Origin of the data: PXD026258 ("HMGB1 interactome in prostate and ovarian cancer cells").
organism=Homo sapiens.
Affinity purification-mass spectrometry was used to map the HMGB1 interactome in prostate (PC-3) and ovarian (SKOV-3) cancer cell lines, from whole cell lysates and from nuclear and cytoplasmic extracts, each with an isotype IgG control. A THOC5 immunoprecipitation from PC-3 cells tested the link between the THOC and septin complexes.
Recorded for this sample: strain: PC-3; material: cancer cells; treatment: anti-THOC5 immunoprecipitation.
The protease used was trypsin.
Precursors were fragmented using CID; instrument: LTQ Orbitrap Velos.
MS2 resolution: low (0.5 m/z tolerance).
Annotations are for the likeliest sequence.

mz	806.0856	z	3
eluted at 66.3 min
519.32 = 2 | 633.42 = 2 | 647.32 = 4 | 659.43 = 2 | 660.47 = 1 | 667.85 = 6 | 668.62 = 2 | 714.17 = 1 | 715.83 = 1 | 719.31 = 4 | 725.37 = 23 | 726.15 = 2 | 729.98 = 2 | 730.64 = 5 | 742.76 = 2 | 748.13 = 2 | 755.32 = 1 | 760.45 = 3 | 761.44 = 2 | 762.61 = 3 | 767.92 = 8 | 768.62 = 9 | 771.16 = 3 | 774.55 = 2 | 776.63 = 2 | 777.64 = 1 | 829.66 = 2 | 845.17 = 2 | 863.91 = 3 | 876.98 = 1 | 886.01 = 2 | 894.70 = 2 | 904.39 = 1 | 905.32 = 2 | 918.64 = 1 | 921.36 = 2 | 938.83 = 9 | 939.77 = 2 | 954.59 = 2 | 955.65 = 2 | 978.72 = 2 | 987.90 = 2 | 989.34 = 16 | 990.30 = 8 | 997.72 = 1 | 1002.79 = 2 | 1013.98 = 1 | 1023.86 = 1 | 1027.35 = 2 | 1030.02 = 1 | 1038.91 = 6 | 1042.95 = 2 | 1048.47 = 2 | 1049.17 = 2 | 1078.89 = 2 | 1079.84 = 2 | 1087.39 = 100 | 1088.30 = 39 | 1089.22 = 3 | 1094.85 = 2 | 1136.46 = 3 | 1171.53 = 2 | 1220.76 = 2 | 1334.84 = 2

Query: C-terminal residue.
It is lysine (K).

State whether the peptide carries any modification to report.
No, none.

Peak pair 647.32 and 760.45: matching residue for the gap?
A residue mass of 113.08, that of leucine or isoleucine (L/I), matches the observed gap of 113.13.

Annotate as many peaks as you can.
y5 at 647.32, y6 +L at 760.45, y16(2+) at 938.83, y17(2+) +T at 989.34, y19(2+) +PV at 1087.39, b18(2+) at 978.72, y12(2+) or y19(3+) at 725.37, y6 13C at 761.44

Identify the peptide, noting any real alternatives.
DKPVTGEQIEVFANKLGEQWK
Confidence in the match: 99%

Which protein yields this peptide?
THO complex subunit 1 (THOC1, Q96FV9), residues 566 to 586.

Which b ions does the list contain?
b18.